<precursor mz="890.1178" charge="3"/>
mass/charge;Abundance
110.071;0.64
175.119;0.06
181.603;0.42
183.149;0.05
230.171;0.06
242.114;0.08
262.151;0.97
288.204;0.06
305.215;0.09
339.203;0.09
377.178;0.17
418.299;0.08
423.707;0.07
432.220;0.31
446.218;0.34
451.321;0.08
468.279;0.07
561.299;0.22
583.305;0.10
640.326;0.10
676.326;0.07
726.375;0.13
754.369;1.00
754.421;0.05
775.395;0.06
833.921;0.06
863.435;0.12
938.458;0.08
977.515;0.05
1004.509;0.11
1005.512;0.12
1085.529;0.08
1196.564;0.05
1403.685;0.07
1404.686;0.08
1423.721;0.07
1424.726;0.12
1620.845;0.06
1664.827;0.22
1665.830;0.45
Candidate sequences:
  [TMTpro]-YDGNHIPGSPLQFYVDAIN[Deamidated]SR, probability 99%
PTMs: a TMTpro tag on the N-terminus and deamidation on N19
Formula: C114[13C]7H179N29[15N]2O37
Precursor error: +2.3 ppm
Intensity explained: 69%
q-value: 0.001
Organism: Mus musculus
Fragment annotation:
imm(H)	110.071
y1	175.119
internal-PGS	242.114
y2	262.151
intact tag	305.215
internal-PLQ	339.203
y3	377.178
b5^2+	446.218
b1	468.279
y5	561.299
b2	583.305
b3	640.326
y6	676.326
a4	726.375
b4	754.369
y7	775.395
y8	938.458
b6	1004.509
b6 iso1	1005.512
y9	1085.529
y10-17	1196.564
y12	1423.721
y15	1664.827

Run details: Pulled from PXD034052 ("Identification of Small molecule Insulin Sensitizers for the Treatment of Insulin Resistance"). The sample was taken from Mus musculus. Experimental condition: multiplex: pooled TMTpro-16plex channels of mixed experimental conditions. Cleaved with trypsin. Data were collected with HCD fragmentation on Orbitrap Eclipse.